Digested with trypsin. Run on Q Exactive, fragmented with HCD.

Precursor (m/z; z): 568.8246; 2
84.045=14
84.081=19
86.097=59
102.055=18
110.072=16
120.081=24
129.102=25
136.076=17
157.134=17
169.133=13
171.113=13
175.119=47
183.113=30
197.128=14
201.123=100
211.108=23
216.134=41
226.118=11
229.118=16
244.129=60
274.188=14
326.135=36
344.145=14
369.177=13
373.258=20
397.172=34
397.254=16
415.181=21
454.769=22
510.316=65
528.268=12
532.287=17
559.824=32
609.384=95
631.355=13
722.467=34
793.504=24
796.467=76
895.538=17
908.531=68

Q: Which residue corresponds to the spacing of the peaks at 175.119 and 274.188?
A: The spacing of 99.069 matches valine (V), whose residue mass is 99.068.

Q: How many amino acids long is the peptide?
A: 10 residues.

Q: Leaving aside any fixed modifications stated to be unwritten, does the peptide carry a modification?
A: No, there is none to report.

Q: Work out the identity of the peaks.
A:
* 175.119 = y(1) +R
* 274.188 = y(2) +V
* 373.258 = y(3) +V
* 510.316 = y(4) +H
* 609.384 = y(5) +V
* 722.467 = y(6) +I
* 793.504 = y(7) +A
* 397.254 = y(7)++
* 908.531 = y(8) +D
* 454.769 = y(8)++
* 229.118 = b(2) +EV
* 344.145 = b(3) +D
* 415.181 = b(4) +A
* 528.268 = b(5) +I
* 211.108 = b(2)-H2O
* 326.135 = b(3)-H2O
* 397.172 = b(4)-H2O
* 102.055 = a(1)
* 201.123 = a(2)
* 559.824 = p-H2O++
* 84.045 = imm(E-H2O)
* 86.097 = imm(L/I)
* 110.072 = imm(H)

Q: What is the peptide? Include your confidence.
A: EVDAIVHVVR
Conf.: 0.99
Not ruled out: nothing close

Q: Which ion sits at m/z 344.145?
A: Peak at m/z 344.145, assigned b(3): the first 3 residues (EVD), charge 1+.

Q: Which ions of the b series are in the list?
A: b2, b3, b4 and b5.

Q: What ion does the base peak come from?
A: m/z 201.123 = a(2); the first 2 residues (EV), charge 1+, minus CO.